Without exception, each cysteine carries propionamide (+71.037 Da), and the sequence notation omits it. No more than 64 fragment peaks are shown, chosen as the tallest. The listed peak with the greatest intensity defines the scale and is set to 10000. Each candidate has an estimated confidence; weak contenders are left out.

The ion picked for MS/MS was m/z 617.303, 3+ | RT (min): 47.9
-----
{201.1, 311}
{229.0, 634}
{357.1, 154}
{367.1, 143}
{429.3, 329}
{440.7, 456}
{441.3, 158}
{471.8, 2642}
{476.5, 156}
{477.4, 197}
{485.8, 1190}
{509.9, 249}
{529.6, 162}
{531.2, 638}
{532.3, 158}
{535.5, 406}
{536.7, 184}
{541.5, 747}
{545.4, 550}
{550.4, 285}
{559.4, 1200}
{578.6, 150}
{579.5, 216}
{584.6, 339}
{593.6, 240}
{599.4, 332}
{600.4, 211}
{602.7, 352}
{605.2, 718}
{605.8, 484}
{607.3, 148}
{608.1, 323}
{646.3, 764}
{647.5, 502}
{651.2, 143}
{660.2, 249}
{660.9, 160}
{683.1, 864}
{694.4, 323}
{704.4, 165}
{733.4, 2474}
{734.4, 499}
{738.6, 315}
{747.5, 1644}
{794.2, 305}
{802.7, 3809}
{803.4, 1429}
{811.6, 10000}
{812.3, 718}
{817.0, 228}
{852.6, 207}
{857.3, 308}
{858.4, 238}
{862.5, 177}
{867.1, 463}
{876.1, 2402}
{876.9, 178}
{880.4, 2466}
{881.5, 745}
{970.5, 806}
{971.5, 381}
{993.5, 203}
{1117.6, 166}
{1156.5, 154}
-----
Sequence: VEQEAHYLFSDAELAK
Confidence: near certain, 99%
Alternative assignments: none in contention
Modified residues: none; Theoretical neutral mass: 1848.8894 Da; Cleavages seen: 12 of 15; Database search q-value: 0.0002; Observed mass: 1848.887 Da
Peak labels:
- 531.2: y5
- 646.3: y6
- 733.4: y7
- 880.4: y8
- 440.7: y8^2+
- 993.5: y9
- 1156.5: y10
- 683.1: y12^2+
- 747.5: y13^2+
- 811.6: y14^2+
- 876.1: y15^2+
- 229.0: b2
- 694.4: b6
- 857.3: b7
- 429.3: b7^2+
- 970.5: b8
- 485.8: b8^2+
- 1117.6: b9
- 559.4: b9^2+
- 817.0: b14^2+
- 852.6: b15^2+
- 802.7: y14-H2O^2+
- 532.3: y5 iso1
- 734.4: y7 iso1
- 881.5: y8 iso1
- 971.5: b8 iso1

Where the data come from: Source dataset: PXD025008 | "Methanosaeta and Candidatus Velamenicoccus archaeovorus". The sample: run type: fraction series; organism: Methanosaeta and Candidatus Velamenicoccus archaeovorus (enrichment culture); material: cells; medium: methanogenic medium with limonene as carbon source; extract: 10 000 S pellet (10kS cells); fraction: gel slice 02. Proteins were proteolysed with trypsin. The mass spectrometer used was LTQ Orbitrap Velos, with CID as the fragmentation method. Fragment masses are of low resolution, good to about 0.5 m/z.